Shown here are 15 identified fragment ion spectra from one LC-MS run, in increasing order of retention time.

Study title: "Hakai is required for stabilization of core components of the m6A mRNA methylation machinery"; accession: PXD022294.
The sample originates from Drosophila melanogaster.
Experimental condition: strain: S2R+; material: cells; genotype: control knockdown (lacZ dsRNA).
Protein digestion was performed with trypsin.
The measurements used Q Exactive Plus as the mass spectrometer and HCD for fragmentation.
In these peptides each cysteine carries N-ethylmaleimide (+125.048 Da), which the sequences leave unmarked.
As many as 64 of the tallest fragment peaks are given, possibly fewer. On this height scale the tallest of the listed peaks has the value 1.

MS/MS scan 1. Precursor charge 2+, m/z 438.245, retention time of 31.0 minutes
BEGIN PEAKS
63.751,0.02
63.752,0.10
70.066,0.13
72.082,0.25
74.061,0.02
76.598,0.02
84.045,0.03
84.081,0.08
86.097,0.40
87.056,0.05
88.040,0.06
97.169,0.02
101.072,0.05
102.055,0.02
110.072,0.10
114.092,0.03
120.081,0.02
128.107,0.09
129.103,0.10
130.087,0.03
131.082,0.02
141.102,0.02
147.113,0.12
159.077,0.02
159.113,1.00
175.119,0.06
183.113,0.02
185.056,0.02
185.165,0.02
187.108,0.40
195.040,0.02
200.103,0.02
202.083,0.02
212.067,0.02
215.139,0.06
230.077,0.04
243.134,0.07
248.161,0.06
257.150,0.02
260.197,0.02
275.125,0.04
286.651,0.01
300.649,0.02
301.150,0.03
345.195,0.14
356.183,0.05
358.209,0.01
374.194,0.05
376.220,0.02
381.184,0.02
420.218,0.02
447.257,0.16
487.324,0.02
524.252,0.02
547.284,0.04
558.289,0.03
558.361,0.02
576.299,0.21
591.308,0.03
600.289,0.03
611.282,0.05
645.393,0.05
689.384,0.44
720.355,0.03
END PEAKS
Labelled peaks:
m/z 147.11: y1
m/z 248.16: y2
m/z 376.22: y3
m/z 447.26: y4
m/z 576.30: y5
m/z 689.38: y6
m/z 345.20: y6(2+)
m/z 187.11: b2
m/z 129.10: y1-H2O
m/z 130.09: y1-NH3
m/z 358.21: y3-H2O
m/z 558.29: y5-H2O
m/z 159.11: a2
m/z 200.10: AQ internal
m/z 215.14: IE-CO internal
m/z 243.13: IE internal
m/z 301.15: AQT internal
m/z 72.08: V immonium
m/z 74.06: T immonium
m/z 84.05: E-H2O immonium
m/z 84.08: K-NH3 immonium
m/z 86.10: L/I immonium
m/z 101.07: Q immonium
m/z 102.06: E immonium
Possible peptides: {"SVIEAQTK": 0.99}
Calculated monoisotopic mass: 874.4760 Da
Intensity explained: 72%
Likely interfering peptide: HHVPEVSTM(ox)TR, charge 3, m/z 437.21; its peaks: y1 175.12, b2 275.13, b3 374.19, y4 524.25, b5 600.29, y5 611.28

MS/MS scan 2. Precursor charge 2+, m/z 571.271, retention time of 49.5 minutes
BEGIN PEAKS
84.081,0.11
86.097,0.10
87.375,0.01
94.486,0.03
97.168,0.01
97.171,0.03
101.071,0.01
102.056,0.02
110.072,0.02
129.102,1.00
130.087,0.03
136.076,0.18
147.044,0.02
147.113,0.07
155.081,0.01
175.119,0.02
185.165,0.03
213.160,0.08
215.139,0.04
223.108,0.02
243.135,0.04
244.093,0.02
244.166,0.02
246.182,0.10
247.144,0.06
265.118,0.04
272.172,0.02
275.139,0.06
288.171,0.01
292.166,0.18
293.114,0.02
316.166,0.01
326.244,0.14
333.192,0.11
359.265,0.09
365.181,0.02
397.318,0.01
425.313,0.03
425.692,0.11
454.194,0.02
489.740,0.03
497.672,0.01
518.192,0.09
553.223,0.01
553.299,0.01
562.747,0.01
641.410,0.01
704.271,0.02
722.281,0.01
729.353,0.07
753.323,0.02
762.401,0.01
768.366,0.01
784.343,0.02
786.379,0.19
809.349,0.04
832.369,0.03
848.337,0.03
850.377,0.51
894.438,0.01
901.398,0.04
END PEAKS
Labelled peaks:
m/z 147.11: y1
m/z 333.19: y2
m/z 275.14: y4(2+)
m/z 753.32: y6
m/z 850.38: y7
m/z 425.69: y7(2+)
m/z 489.74: y8(2+)
m/z 292.17: b2
m/z 809.35: b7
m/z 129.10: y1-H2O
m/z 130.09: y1-NH3
m/z 316.17: y2-NH3
m/z 786.38: y7-CH4SO
m/z 832.37: y7-H2O
m/z 518.19: PGM(ox)TD internal
m/z 704.27: PGM(ox)TDW internal
m/z 84.08: K-NH3 immonium
m/z 136.08: Y immonium
Possible peptides: {"YKPGM(ox)TDWK": 0.99}
Calculated monoisotopic mass: 1140.5274 Da
Intensity explained: 67%

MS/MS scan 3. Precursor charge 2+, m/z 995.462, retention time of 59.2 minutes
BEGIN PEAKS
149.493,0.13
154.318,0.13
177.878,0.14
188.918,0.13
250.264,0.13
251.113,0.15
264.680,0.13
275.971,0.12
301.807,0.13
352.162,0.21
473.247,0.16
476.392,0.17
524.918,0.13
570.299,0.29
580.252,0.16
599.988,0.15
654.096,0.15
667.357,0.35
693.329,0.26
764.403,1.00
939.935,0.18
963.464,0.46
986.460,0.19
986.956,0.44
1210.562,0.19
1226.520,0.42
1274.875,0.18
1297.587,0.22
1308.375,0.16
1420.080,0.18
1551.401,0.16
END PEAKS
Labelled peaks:
m/z 473.25: y5
m/z 570.30: y6
m/z 667.36: y7
m/z 764.40: y8
m/z 1210.56: y12
m/z 1297.59: y13
m/z 251.11: b2
m/z 352.16: b3
m/z 580.25: b6
m/z 693.33: b7
m/z 1226.52: b12
m/z 963.46: p-CH4SO(2+)
m/z 986.46: p-H2O(2+)
m/z 986.96: p-NH3(2+)
Possible peptides: {"(ac)-AHTGGNLSGNM(ox)QPPPPSGGR": 0.90}
Calculated monoisotopic mass: 1988.9123 Da
Intensity explained: 64%

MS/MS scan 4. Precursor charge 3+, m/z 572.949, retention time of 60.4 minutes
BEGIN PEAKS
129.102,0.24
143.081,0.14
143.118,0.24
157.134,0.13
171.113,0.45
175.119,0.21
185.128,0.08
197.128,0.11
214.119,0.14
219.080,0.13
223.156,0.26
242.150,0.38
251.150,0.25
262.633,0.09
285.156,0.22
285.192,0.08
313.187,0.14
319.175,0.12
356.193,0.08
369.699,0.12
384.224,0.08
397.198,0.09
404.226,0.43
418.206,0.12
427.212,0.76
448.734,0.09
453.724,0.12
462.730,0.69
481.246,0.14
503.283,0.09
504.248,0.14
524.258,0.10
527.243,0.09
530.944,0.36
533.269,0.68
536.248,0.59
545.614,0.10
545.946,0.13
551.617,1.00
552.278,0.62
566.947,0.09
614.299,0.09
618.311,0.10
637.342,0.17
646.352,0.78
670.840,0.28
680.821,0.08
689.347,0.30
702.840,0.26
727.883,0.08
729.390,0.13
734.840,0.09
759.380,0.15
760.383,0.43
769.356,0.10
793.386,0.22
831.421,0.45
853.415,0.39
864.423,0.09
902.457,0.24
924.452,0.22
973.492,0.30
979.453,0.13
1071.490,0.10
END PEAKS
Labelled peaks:
m/z 175.12: y1
m/z 404.23: y3
m/z 533.27: y4
m/z 646.35: y5
m/z 793.39: y6
m/z 397.20: y6(2+)
m/z 864.42: y7
m/z 979.45: y8
m/z 524.26: b4
m/z 262.63: b4(2+)
m/z 637.34: b5
m/z 319.18: b5(2+)
m/z 369.70: b6(2+)
m/z 853.42: b7
m/z 427.21: b7(2+)
m/z 924.45: b8
m/z 462.73: b8(2+)
m/z 1071.49: b9
m/z 536.25: b9(2+)
m/z 729.39: y6-CH4SO
m/z 418.21: b7-H2O(2+)
m/z 453.72: b8-H2O(2+)
m/z 527.24: b9-H2O(2+)
m/z 551.62: p-CH4SO(3+)
m/z 566.95: p-H2O(3+)
m/z 219.08: AM(ox) internal
Possible peptides: {"HRTELTDAM(ox)LETQR": 0.99}
Calculated monoisotopic mass: 1715.8261 Da
Intensity explained: 50%
Likely interfering peptide: VAAAAAADAEVGK, charge 2, m/z 572.30; its peaks: b2 171.11, b3 242.15, b4 313.19, b5 384.22, y5 503.28, y6 618.31, y7 689.35, y8 760.38, y9 831.42, y10 902.46, y11 973.49

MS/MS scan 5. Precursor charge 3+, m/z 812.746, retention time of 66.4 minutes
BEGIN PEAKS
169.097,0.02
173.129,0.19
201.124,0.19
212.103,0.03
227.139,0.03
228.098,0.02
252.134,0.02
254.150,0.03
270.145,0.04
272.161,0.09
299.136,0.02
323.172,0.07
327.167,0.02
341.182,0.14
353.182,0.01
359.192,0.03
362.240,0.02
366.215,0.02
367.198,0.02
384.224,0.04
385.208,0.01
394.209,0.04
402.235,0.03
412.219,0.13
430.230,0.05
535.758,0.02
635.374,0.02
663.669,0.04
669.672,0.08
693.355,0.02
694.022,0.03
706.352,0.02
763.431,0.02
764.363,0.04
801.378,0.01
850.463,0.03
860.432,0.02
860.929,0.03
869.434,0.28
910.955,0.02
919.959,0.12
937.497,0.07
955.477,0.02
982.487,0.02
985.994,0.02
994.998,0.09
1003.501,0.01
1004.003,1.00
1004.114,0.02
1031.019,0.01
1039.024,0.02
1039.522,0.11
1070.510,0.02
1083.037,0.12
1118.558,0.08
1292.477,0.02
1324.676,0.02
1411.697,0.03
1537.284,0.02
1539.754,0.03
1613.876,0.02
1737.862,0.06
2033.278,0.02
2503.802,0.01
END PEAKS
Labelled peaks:
m/z 362.24: y3
m/z 635.37: y6
m/z 763.43: y8
m/z 850.46: y9
m/z 937.50: y10
m/z 1324.68: y14
m/z 1411.70: y15
m/z 706.35: y15(2+)
m/z 1539.75: y16
m/z 1737.86: y18
m/z 869.43: y18(2+)
m/z 919.96: y19(2+)
m/z 955.48: y20(2+)
m/z 1004.00: y21(2+)
m/z 1039.52: y22(2+)
m/z 1083.04: y23(2+)
m/z 1118.56: y24(2+)
m/z 201.12: b2
m/z 272.16: b3
m/z 359.19: b4
m/z 430.23: b5
m/z 860.43: y18-H2O(2+)
m/z 860.93: y18-NH3(2+)
m/z 910.96: y19-H2O(2+)
m/z 995.00: y21-H2O(2+)
m/z 254.15: b3-H2O
m/z 341.18: b4-H2O
m/z 412.22: b5-H2O
m/z 173.13: a2
m/z 402.24: a5
m/z 169.10: AP internal
m/z 252.13: PAT-H2O internal
m/z 270.15: PAT internal
m/z 327.17: PTQ internal
m/z 367.20: PATP internal
Possible peptides: {"SLASAPATPTQSSSNVSSGAATTSKK": 0.99}
Calculated monoisotopic mass: 2435.2140 Da
Intensity explained: 81%

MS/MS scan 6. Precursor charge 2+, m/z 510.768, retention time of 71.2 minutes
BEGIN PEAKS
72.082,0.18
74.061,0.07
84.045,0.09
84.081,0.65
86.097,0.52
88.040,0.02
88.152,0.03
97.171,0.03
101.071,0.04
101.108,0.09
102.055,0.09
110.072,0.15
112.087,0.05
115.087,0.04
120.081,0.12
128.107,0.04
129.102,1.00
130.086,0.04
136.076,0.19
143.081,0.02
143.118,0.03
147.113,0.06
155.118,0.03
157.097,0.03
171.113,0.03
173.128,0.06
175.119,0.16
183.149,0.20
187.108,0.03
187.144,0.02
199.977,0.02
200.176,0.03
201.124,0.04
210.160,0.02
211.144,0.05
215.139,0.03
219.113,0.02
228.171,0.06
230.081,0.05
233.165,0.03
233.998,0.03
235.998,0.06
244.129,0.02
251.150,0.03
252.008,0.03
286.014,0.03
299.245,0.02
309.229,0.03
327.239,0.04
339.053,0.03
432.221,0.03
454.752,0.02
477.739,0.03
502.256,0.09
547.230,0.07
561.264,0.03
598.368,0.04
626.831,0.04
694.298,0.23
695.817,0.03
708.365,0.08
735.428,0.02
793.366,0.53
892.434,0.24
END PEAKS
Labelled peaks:
m/z 175.12: y1
m/z 547.23: y4
m/z 694.30: y5
m/z 793.37: y6
m/z 892.43: y7
m/z 228.17: b2
m/z 327.24: b3
m/z 210.16: b2-H2O
m/z 211.14: b2-NH3
m/z 309.23: b3-H2O
m/z 101.11: a1
m/z 200.18: a2
m/z 299.25: a3
m/z 502.26: p-NH3(2+)
m/z 72.08: V immonium
m/z 84.08: K-NH3 immonium
m/z 112.09: R-NH3 immonium
m/z 120.08: F immonium
Possible peptides: {"KVVFCSGR": 0.99}
Calculated monoisotopic mass: 1019.5222 Da
Intensity explained: 42%

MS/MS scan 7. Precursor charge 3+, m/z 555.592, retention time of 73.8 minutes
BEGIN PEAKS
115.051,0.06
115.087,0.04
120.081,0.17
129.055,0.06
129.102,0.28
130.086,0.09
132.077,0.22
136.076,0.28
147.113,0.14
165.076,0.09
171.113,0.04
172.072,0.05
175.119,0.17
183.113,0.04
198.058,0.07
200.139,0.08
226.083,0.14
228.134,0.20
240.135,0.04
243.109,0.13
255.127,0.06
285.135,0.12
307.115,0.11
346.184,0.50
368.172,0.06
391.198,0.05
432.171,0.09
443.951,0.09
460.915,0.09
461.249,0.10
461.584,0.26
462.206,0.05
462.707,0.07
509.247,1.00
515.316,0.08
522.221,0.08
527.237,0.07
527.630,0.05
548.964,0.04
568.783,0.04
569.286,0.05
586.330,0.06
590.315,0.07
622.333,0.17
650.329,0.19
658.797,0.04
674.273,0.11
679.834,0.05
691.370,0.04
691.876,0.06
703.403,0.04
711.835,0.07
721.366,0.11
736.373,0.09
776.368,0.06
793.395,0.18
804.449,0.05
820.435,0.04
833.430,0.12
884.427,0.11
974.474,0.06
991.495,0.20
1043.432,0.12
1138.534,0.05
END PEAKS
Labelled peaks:
m/z 175.12: y1
m/z 346.18: y3
m/z 509.25: y4
m/z 255.13: y4(2+)
m/z 622.33: y5
m/z 736.37: y6
m/z 793.40: y7
m/z 991.50: y9
m/z 1138.53: y10
m/z 711.84: y12(2+)
m/z 243.11: b2
m/z 527.24: b4
m/z 674.27: b5
m/z 1043.43: b9
m/z 522.22: b9(2+)
m/z 776.37: y7-NH3
m/z 974.47: y9-NH3
m/z 679.83: y12-CH4SO(2+)
m/z 226.08: b2-NH3
m/z 172.07: GN internal
m/z 200.14: NI-CO internal
m/z 228.13: NI internal
m/z 285.14: FH internal
m/z 391.20: NIY internal
m/z 432.17: FHM(ox) internal
m/z 120.08: F immonium
m/z 136.08: Y immonium
Possible peptides: {"NQFHM(ox)PTGNIYGNR": 0.99}
Calculated monoisotopic mass: 1663.7525 Da
Intensity explained: 58%

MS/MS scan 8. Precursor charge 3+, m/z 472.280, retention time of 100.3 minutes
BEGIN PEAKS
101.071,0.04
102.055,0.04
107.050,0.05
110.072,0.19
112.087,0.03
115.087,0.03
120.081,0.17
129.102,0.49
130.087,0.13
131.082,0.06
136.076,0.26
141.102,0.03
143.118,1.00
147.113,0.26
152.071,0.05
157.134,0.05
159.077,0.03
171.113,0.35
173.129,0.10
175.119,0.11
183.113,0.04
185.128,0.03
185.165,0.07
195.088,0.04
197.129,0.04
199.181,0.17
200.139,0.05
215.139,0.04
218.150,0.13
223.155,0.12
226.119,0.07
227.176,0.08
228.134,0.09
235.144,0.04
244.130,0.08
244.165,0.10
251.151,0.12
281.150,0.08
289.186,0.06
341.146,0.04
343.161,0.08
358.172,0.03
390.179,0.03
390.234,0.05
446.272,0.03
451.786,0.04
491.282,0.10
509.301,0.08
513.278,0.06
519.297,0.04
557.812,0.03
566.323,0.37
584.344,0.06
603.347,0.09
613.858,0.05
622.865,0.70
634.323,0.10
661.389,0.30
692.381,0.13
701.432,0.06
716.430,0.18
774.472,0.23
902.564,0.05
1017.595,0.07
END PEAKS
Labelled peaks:
m/z 147.11: y1
m/z 218.15: y2
m/z 289.19: y3
m/z 390.23: y4
m/z 491.28: y5
m/z 661.39: y7
m/z 774.47: y8
m/z 902.56: y9
m/z 451.79: y9(2+)
m/z 1017.60: y10
m/z 509.30: y10(2+)
m/z 566.32: y11(2+)
m/z 622.87: y12(2+)
m/z 171.11: b2
m/z 129.10: y1-H2O
m/z 130.09: y1-NH3
m/z 200.14: y2-H2O
m/z 557.81: y11-NH3(2+)
m/z 613.86: y12-H2O(2+)
m/z 143.12: a2
m/z 197.13: LT-H2O internal
m/z 215.14: LT internal
m/z 228.13: LN internal
m/z 244.13: DK internal
m/z 343.16: LND internal
m/z 358.17: NDK internal
Possible peptides: {"AVLNDKLGLTTAAK": 0.99}
Calculated monoisotopic mass: 1413.8191 Da
Intensity explained: 62%

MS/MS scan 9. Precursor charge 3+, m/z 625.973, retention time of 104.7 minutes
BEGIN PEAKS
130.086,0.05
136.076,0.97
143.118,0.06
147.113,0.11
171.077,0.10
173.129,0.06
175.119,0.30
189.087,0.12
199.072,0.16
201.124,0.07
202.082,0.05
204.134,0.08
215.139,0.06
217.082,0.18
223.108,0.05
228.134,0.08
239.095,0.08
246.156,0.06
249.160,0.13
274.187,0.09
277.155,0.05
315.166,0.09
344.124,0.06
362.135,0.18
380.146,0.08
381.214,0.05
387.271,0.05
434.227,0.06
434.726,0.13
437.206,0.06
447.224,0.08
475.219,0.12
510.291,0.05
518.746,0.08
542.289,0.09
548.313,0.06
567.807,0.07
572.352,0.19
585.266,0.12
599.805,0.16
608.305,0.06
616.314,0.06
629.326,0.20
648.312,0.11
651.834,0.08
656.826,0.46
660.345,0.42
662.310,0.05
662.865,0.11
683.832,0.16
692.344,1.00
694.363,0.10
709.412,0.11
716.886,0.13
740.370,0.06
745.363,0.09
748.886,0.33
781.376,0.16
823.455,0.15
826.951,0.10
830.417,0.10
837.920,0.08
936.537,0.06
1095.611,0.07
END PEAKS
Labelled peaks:
m/z 175.12: y1
m/z 274.19: y2
m/z 387.27: y3
m/z 572.35: y5
m/z 709.41: y6
m/z 823.46: y7
m/z 936.54: y8
m/z 542.29: y9(2+)
m/z 599.81: y10(2+)
m/z 656.83: y11(2+)
m/z 692.34: y12(2+)
m/z 748.89: y13(2+)
m/z 830.42: y14(2+)
m/z 217.08: b2
m/z 380.15: b3
m/z 510.29: y9-CH4SO(2+)
m/z 567.81: y10-CH4SO(2+)
m/z 648.31: y11-NH3(2+)
m/z 660.35: y12-CH4SO(2+)
m/z 683.83: y12-NH3(2+)
m/z 716.89: y13-CH4SO(2+)
m/z 740.37: y13-NH3(2+)
m/z 199.07: b2-H2O
m/z 362.14: b3-H2O
m/z 475.22: b4-H2O
m/z 189.09: a2
m/z 228.13: LN internal
m/z 249.16: YL-CO internal
m/z 277.16: YL internal
m/z 136.08: Y immonium
Possible peptides: {"ESYLANDM(ox)LNHGQLVR": 0.99}
Calculated monoisotopic mass: 1874.8945 Da
Intensity explained: 69%

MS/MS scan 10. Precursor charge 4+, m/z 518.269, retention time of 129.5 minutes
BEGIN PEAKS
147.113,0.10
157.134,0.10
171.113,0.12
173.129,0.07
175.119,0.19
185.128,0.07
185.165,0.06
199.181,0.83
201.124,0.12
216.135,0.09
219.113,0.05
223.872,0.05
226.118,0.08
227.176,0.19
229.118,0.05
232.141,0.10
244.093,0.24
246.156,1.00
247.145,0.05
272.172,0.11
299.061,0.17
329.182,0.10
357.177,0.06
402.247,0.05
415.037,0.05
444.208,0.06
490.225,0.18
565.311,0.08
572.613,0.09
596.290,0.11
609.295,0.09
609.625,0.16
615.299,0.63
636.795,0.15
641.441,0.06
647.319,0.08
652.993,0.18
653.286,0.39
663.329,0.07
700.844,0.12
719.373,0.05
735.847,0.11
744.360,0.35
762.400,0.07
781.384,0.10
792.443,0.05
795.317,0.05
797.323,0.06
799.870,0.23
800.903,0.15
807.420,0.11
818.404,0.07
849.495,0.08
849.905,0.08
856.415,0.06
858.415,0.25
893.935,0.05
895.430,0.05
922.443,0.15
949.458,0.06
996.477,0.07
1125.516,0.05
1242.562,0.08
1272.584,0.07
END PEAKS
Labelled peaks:
m/z 175.12: y1
m/z 246.16: y2
m/z 490.23: y4
m/z 653.29: y5
m/z 781.38: y6
m/z 895.43: y7
m/z 996.48: y8
m/z 1125.52: y9
m/z 1272.58: y10
m/z 636.80: y10(2+)
m/z 700.84: y11(2+)
m/z 744.36: y12(2+)
m/z 800.90: y13(2+)
m/z 858.42: y14(2+)
m/z 572.61: y14(3+)
m/z 893.94: y15(2+)
m/z 596.29: y15(3+)
m/z 922.44: y16(2+)
m/z 615.30: y16(3+)
m/z 652.99: y17(3+)
m/z 227.18: b2
m/z 735.85: y12-NH3(2+)
m/z 849.91: y14-NH3(2+)
m/z 199.18: a2
m/z 171.11: LG internal
m/z 173.13: LS-CO internal
m/z 201.12: LS internal
m/z 216.14: SK internal
m/z 229.12: DL internal
m/z 244.09: GAD internal
m/z 357.18: LGAD internal
Possible peptides: {"LLGADLSKFETNKYEDAR": 0.99}
Calculated monoisotopic mass: 2069.0429 Da
Intensity explained: 70%

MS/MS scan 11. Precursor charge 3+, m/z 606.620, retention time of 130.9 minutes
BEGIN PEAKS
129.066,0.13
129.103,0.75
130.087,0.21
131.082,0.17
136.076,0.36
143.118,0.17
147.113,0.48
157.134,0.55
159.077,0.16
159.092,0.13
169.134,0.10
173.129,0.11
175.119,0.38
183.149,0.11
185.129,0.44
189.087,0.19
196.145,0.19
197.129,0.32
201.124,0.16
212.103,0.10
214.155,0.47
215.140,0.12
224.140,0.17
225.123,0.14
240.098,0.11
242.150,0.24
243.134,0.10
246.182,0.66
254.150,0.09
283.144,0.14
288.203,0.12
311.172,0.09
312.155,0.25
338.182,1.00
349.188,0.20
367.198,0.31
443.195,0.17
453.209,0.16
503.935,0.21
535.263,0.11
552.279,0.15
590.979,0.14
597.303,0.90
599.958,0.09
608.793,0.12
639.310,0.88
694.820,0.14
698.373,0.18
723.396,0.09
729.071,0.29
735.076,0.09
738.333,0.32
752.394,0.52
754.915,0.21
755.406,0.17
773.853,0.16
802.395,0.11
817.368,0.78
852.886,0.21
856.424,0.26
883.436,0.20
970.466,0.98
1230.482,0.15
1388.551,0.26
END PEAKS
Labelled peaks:
m/z 147.11: y1
m/z 246.18: y2
m/z 608.79: y9(2+)
m/z 694.82: y11(2+)
m/z 738.33: y12(2+)
m/z 773.85: y13(2+)
m/z 817.37: y14(2+)
m/z 852.89: y15(2+)
m/z 185.13: b2
m/z 129.10: y1-H2O
m/z 130.09: y1-NH3
m/z 254.15: b3-H2O
m/z 157.13: a2
m/z 159.09: W immonium
Possible peptides: {"LASASGDGDCRIWDVK": 0.99}
Calculated monoisotopic mass: 1816.8414 Da
Intensity explained: 29%

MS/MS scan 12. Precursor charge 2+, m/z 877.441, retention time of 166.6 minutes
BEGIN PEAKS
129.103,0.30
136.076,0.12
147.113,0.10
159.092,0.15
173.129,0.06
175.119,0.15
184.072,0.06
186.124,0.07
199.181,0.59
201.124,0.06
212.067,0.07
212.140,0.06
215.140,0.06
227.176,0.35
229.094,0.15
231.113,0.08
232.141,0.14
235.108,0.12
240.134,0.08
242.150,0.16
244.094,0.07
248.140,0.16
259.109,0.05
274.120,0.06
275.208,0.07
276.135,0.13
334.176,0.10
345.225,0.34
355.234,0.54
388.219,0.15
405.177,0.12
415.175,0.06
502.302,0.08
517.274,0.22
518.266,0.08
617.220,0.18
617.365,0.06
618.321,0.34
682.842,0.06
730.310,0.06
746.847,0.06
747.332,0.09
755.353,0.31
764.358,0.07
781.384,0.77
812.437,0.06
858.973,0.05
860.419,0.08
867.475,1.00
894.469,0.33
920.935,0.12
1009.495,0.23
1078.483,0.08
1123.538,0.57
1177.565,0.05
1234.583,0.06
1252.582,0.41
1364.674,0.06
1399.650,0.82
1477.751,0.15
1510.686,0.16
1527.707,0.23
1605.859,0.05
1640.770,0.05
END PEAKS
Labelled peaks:
m/z 175.12: y1
m/z 232.14: y2
m/z 345.23: y3
m/z 517.27: y5
m/z 618.32: y6
m/z 781.38: y7
m/z 894.47: y8
m/z 1009.50: y9
m/z 1123.54: y10
m/z 1252.58: y11
m/z 1399.65: y12
m/z 1527.71: y13
m/z 764.36: y13(2+)
m/z 227.18: b2
m/z 355.23: b3
m/z 502.30: b4
m/z 860.42: b7
m/z 1510.69: y13-NH3
m/z 755.35: y13-H2O(2+)
m/z 199.18: a2
m/z 242.15: IQ internal
m/z 244.09: EN internal
m/z 248.14: QF-CO internal
m/z 276.14: QF internal
m/z 405.18: QFE internal
m/z 136.08: Y immonium
Possible peptides: {"IIQFENDIYTGDLGR": 0.99}
Calculated monoisotopic mass: 1752.8683 Da
Intensity explained: 64%

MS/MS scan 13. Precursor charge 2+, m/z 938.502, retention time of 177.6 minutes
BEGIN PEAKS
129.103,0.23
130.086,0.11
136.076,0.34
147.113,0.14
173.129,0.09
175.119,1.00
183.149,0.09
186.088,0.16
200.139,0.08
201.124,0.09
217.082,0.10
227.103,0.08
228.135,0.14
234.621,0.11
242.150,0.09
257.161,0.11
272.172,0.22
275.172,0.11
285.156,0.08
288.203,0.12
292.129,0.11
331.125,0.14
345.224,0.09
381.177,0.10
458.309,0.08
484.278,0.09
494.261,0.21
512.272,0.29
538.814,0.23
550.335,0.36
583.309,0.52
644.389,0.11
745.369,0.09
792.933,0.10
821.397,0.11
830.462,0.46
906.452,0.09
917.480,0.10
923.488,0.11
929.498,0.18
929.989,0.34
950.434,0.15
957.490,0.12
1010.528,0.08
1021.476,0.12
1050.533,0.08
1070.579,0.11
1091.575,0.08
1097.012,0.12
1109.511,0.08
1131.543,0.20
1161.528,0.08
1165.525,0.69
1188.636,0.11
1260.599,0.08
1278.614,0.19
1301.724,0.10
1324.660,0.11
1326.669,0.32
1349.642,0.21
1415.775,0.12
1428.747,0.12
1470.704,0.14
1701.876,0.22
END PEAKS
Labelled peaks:
m/z 175.12: y1
m/z 550.34: y4
m/z 538.81: y8(2+)
m/z 830.46: y13(2+)
m/z 217.08: b2
m/z 331.13: b3
m/z 1326.67: b11
m/z 745.37: b12(2+)
m/z 1701.88: b14
m/z 257.16: y2-NH3
m/z 1188.64: y9-NH3
m/z 1301.72: y10-NH3
m/z 1415.78: y11-NH3
m/z 929.50: p-H2O(2+)
m/z 929.99: p-NH3(2+)
m/z 136.08: Y immonium
Possible peptides: {"SENINLEQRIEYLVR": 0.90}
Calculated monoisotopic mass: 1874.9850 Da
Intensity explained: 38%
Likely interfering peptide: QISSIAIGSAEGFNQAER, charge 2, m/z 939.47; its peaks: b2 242.15, y8 950.43, y9 1021.48, y11 1165.53, y12 1278.61, y13 1349.64

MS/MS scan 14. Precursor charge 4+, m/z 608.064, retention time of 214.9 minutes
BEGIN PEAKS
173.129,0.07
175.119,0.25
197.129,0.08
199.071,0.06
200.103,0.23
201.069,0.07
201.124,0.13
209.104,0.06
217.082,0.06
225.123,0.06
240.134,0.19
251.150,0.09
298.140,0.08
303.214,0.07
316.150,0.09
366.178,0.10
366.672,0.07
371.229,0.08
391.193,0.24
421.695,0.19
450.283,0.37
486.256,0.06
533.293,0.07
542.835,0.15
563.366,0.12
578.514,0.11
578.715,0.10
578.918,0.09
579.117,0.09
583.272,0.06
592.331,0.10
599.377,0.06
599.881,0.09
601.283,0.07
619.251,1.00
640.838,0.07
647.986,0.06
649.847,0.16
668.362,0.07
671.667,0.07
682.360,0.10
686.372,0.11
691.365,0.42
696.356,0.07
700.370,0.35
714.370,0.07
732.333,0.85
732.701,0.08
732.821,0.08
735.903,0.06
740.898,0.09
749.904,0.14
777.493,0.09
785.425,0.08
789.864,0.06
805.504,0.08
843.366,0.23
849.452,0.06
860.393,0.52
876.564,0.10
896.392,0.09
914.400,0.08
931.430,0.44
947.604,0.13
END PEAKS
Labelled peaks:
m/z 175.12: y1
m/z 391.19: y3
m/z 619.25: y4
m/z 732.33: y5
m/z 366.67: y5(2+)
m/z 860.39: y6
m/z 931.43: y7
m/z 371.23: b3
m/z 486.26: b4
m/z 601.28: b5
m/z 714.37: b6
m/z 592.33: b10(2+)
m/z 649.85: b11(2+)
m/z 700.37: b12(2+)
m/z 749.90: b13(2+)
m/z 785.43: b14(2+)
m/z 849.45: b15(2+)
m/z 843.37: y6-NH3
m/z 421.70: y6-H2O(2+)
m/z 914.40: y7-NH3
m/z 240.13: b2-H2O
m/z 583.27: b5-H2O
m/z 696.36: b6-H2O
m/z 640.84: b11-H2O(2+)
m/z 691.37: b12-H2O(2+)
m/z 740.90: b13-H2O(2+)
m/z 686.37: a6
m/z 173.13: TV-CO internal
m/z 199.07: DT-H2O internal
m/z 200.10: AQ internal
m/z 201.12: TV internal
m/z 217.08: DT internal
m/z 298.14: VDT-H2O internal
m/z 316.15: VDT internal
Possible peptides: {"EKLDDLKEIVDTVAQLCSER": 0.99}
Calculated monoisotopic mass: 2428.2156 Da
Intensity explained: 70%

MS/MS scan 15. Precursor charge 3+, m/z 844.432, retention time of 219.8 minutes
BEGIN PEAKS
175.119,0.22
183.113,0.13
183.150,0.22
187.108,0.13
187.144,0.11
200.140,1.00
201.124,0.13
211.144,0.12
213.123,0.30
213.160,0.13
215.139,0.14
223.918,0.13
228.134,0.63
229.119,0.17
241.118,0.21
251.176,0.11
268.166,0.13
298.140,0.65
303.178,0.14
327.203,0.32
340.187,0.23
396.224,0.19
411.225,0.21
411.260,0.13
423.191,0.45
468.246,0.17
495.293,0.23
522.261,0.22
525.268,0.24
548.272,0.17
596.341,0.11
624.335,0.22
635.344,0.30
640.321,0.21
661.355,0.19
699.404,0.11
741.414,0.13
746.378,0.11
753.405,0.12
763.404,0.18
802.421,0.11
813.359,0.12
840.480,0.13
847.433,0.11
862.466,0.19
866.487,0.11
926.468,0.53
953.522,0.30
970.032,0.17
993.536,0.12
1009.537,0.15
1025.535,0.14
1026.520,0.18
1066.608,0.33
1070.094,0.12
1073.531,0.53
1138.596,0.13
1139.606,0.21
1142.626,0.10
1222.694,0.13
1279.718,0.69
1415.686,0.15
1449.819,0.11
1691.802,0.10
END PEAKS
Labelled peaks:
m/z 423.19: y3
m/z 522.26: y4
m/z 635.34: y5
m/z 763.40: y6
m/z 926.47: y7
m/z 1073.53: y8
m/z 1415.69: y11
m/z 1691.80: y13
m/z 228.13: b2
m/z 327.20: b3
m/z 741.41: b7
m/z 840.48: b8
m/z 699.40: y6-CH4SO
m/z 746.38: y6-NH3
m/z 862.47: y7-CH4SO
m/z 1009.54: y8-CH4SO
m/z 396.22: b4-H2O
m/z 495.29: b5-H2O
m/z 200.14: a2
Possible peptides: {"NIVSVLDVFENDLFYQLVM(ox)EK": 0.99}
Calculated monoisotopic mass: 2530.2665 Da
Intensity explained: 40%